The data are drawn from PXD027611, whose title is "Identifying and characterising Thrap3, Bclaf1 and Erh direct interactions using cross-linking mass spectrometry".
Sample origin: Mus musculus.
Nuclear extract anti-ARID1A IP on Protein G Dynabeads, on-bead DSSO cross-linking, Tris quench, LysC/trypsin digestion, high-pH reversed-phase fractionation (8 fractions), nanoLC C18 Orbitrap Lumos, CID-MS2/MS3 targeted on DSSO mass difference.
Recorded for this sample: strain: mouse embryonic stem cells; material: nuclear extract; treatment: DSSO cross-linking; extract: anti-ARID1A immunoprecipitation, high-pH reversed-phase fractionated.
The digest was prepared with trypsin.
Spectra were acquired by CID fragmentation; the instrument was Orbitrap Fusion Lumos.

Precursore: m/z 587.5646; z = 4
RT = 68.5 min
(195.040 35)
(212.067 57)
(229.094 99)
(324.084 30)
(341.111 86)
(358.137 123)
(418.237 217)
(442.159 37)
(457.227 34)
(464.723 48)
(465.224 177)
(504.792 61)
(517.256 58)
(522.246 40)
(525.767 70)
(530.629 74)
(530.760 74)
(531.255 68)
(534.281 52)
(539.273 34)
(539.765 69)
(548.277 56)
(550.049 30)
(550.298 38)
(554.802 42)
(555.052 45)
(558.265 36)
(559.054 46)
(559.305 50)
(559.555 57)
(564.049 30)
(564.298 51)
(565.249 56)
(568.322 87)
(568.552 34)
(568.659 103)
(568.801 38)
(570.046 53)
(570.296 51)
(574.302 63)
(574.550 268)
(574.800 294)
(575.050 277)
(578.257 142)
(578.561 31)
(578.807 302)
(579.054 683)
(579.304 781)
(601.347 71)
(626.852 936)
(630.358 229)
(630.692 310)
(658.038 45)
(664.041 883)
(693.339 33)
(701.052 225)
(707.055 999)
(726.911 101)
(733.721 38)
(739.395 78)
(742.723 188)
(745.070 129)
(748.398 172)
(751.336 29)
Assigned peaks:
504.792  y9 2+
626.852  y11 2+ +PF
418.237  y11 3+
726.911  y13 2+ +SL
530.629  y14 3+ +H
568.322  y15 3+ +I
601.347  y16 3+ +V
630.358  y17 3+ +S
664.041  y18 3+ +T
707.055  y19 3+ +E
745.070  y20 3+ +N
559.054  y20 4+
229.094  b2 +NN
358.137  b3 +E
548.277  b10 2+
212.067  b2-NH3
341.111  b3-NH3
442.159  b4-NH3
539.273  b10-H2O 2+
539.765  b10-NH3 2+
559.305  y20 4+ isotope
559.555  y20 4+ 2nd isotope
568.659  y15 3+ isotope
630.692  y17 3+ isotope
Ranking:
  NNETSVIHSLPFGELLAGHRR [firm]
PTMs: none | Formula: C102H163N33O31 | Theoretical neutral mass: 2346.2193 Da | Explained intensity: 50% | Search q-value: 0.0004 | Neutral mass: 2346.229 Da | Residues the ladder does not order: S9-L10, P11-F12, G13-R21